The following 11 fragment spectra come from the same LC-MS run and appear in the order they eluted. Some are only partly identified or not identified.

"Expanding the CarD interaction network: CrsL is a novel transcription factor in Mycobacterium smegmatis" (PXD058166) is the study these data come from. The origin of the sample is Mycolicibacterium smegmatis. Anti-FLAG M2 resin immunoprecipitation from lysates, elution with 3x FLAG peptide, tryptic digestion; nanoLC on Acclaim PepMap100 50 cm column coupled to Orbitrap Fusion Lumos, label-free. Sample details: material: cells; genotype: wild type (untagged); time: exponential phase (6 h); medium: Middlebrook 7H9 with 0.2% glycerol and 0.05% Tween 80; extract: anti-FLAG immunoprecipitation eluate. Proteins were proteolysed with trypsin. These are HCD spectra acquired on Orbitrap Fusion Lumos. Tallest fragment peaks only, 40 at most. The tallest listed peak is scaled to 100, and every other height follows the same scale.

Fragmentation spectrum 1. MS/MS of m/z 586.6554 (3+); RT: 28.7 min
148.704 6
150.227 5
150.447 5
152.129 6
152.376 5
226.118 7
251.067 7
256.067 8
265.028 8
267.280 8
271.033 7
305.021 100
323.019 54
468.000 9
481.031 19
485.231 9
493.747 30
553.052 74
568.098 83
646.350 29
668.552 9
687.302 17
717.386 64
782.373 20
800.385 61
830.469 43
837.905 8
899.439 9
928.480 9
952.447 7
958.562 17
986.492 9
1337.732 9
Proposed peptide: ETDRNALKIAETQLR 90%
Molecular formula: C73H128N24O26; Error: +0.7 ppm; Bond coverage: 5 of 14; Protein match: Uncharacterized protein (MSMEG_6434, A0R659)
Ion assignments: 646.350: y5, 687.302: b6, 717.386: y6, 782.373: b7-H2O, 800.385: b7, 830.469: y7, 928.480: b8, 958.562: y8

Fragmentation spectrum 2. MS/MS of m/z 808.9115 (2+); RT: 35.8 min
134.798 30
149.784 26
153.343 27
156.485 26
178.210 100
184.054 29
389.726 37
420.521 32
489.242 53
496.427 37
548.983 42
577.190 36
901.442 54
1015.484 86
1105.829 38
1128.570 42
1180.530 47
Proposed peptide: GFAAAAINGDINQAQR 60% / another sequence or form 40%
Ion assignments: 489.242: b6, 901.442: y8, 1015.484: y9, 1128.570: y10

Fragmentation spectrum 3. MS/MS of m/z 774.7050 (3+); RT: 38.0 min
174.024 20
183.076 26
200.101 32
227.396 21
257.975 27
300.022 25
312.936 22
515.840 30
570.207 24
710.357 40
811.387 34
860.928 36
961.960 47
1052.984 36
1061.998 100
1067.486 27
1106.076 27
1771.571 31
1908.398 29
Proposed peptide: AQAEAMVSDARQTAETTVSEAR 60% / another sequence or form 40%
Ion assignments: 183.076: b2-NH3, 200.101: b2, 710.357: y13²⁺, 811.387: y15²⁺, 860.928: y16²⁺, 961.960: y18²⁺, 1052.984: y20-H2O²⁺, 1061.998: y20²⁺

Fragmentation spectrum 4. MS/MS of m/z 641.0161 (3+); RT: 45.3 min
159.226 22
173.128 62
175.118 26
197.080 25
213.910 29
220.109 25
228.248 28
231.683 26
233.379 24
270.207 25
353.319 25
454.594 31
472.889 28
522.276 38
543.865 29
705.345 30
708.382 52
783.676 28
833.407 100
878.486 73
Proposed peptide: ARFAVYIGPLGADTAATAR 90%
Molecular formula: C86H137N25O25; Error: +2.5 ppm; Bond coverage: 5 of 18; Protein match: Uncharacterized protein MSMEG_4692/MSMEI_4575 (MSMEG_4692, A0R1B5)
Ion assignments: 175.118: y1, 522.276: y11²⁺, 705.345: y7, 708.382: b6, 833.407: y9, 878.486: b8

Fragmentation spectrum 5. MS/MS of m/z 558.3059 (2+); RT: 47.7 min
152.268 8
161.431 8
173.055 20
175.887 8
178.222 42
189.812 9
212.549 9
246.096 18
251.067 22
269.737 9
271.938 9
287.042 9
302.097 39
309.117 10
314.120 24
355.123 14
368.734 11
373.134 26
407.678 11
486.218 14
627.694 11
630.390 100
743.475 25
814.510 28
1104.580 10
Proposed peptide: DGEAIGALLTR 90%
Molecular formula: C47H82N14O17; Error: -0.9 ppm; Bond coverage: 4 of 10; Protein match: Probable cell division protein WhiA (whiA, A0QWV9)
Ion assignments: 173.055: b2, 302.097: b3, 355.123: b4-H2O, 373.134: b4, 486.218: b5, 630.390: y6, 743.475: y7, 814.510: y8

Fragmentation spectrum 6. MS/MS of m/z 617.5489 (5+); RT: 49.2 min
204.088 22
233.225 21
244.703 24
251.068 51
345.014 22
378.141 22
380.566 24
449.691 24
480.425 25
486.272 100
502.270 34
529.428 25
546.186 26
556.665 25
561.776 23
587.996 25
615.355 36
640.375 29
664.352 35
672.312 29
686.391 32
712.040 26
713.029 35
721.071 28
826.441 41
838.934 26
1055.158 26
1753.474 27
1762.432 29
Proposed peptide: RLAEVAGELIDKLHTGGPAALPPLPHSAPR 60% / another sequence or form 40%
Ion assignments: 486.272: y9²⁺, 640.375: b6, 664.352: y6, 826.441: b8

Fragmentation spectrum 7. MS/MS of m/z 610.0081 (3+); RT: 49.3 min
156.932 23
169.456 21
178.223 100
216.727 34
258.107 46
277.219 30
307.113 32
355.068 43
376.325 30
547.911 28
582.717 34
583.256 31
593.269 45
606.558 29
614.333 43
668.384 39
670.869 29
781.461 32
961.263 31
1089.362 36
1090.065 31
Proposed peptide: STSLVIGANGFLGSHVLR 60% / another sequence or form 40%
Ion assignments: 258.107: b3-H2O, 614.333: y12²⁺, 668.384: y6, 670.869: y13²⁺, 781.461: y7

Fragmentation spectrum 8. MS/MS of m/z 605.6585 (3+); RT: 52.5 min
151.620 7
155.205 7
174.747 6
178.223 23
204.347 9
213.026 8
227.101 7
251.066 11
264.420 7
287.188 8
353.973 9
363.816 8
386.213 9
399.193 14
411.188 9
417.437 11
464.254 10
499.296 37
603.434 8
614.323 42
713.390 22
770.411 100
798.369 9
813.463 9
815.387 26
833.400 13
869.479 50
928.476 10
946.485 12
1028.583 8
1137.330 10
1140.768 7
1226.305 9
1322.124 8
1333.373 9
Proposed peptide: QYLPETTIVGVDINPR 90%
Molecular formula: C81H131N21O26; Error: -2.1 ppm; Bond coverage: 7 of 15
Ion assignments: 227.101: int PE, 386.213: y3, 499.296: y4, 614.323: y5, 713.390: y6, 770.411: y7, 815.387: b7-H2O, 833.400: b7, 869.479: y8, 928.476: b8-H2O, 946.485: b8

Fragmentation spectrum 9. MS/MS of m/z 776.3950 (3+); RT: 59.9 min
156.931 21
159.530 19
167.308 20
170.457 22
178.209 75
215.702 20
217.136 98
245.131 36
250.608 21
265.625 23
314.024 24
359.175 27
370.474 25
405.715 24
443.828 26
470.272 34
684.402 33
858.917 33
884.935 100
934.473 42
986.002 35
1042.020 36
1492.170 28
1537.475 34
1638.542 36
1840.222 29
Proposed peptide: MLNTVNGQISHWFDTLPTPR 90%
Molecular formula: C104H159N29O30S; Error: +4.4 ppm; Bond coverage: 6 of 19; Protein match: FAD dependent oxidoreductase (MSMEI_6299, I7FN36)
Ion assignments: 217.136: a2, 245.131: b2, 359.175: b3, 470.272: y4, 684.402: y6, 884.935: y15²⁺, 934.473: y16²⁺, 1042.020: y18²⁺

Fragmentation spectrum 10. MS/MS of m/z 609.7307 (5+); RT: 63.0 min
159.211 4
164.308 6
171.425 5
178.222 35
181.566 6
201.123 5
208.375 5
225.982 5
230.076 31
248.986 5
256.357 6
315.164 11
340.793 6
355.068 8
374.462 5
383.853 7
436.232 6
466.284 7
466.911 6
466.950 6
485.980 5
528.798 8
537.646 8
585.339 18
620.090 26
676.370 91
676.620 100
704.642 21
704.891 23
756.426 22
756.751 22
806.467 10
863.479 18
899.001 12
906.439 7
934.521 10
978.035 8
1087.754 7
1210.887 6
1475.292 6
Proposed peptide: GGDLGGLHAGALASAADVDKVIDGAVAAVAARR 90%
Molecular formula: C129H218N42O43; Error: +0.3 ppm; Bond coverage: 11 of 32; Protein match: Fatty acid synthase (MSMEI_4637, I7GCU8)
Ion assignments: 230.076: b3, 466.284: y14³⁺, 528.798: y11²⁺, 537.646: y16³⁺, 585.339: y12²⁺, 756.426: y15²⁺, 863.479: y17²⁺, 899.001: y18²⁺, 906.439: b11, 934.521: y19²⁺, 978.035: y20²⁺

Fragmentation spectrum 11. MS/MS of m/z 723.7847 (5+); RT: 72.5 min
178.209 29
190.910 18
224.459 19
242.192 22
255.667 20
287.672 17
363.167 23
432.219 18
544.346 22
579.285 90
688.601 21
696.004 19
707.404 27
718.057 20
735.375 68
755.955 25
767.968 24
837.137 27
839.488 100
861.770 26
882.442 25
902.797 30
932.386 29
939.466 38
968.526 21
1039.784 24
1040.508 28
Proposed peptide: QATAAVENVVDTIVRAVHKGDSVTITGFGVFEQR 60% / another sequence or form 40%
Ion assignments: 363.167: int TGFG, 432.219: y3, 579.285: y4, 735.375: y6, 882.442: y7, 939.466: y8, 1040.508: y9